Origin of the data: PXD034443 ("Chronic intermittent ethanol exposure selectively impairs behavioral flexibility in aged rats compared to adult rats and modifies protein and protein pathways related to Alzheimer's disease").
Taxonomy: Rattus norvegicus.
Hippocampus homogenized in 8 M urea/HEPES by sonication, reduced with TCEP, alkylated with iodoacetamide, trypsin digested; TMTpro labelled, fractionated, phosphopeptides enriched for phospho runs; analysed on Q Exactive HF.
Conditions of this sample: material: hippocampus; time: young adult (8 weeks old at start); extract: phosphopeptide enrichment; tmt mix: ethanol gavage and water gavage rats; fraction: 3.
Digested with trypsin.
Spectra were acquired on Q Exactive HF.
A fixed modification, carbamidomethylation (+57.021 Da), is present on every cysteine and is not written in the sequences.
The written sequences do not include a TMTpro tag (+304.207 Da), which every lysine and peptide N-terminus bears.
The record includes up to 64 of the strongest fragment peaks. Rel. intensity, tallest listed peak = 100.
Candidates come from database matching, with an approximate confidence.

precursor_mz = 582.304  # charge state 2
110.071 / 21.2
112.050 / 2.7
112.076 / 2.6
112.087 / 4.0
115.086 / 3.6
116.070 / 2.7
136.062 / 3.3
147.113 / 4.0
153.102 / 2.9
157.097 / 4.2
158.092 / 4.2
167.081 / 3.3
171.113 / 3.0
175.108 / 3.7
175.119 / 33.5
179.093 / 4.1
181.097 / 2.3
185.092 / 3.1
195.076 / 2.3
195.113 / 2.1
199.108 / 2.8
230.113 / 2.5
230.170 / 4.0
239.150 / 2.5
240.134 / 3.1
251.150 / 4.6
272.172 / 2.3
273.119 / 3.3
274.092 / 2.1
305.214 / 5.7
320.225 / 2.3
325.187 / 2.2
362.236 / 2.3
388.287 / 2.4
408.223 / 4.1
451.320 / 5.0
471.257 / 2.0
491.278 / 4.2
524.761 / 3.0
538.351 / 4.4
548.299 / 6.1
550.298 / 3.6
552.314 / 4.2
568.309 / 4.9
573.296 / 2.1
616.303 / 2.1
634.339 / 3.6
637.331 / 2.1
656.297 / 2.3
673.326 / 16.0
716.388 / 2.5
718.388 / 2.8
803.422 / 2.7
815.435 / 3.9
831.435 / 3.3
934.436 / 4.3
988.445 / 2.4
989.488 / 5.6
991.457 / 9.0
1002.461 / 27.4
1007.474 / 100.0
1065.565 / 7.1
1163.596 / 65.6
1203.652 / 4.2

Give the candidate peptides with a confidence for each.
GEGPASADR [0.99]

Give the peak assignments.
y1 +R at 175.119; y6 at 616.303; y7 +G at 673.326; b1 +G at 362.236; b2 +E at 491.278; b3 +G at 548.299; b5 +PA at 716.388; b6 +S at 803.422; b8 +AD at 989.488; y1-NH3 at 158.092; y2-NH3 at 273.119; y7-NH3 at 656.297; precursor-H2O++ at 573.296; precursor at 1163.596; immonium R-NH3 at 112.087; intact tag at 305.214

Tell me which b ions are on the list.
b1, b2, b3, b5, b6 and b8.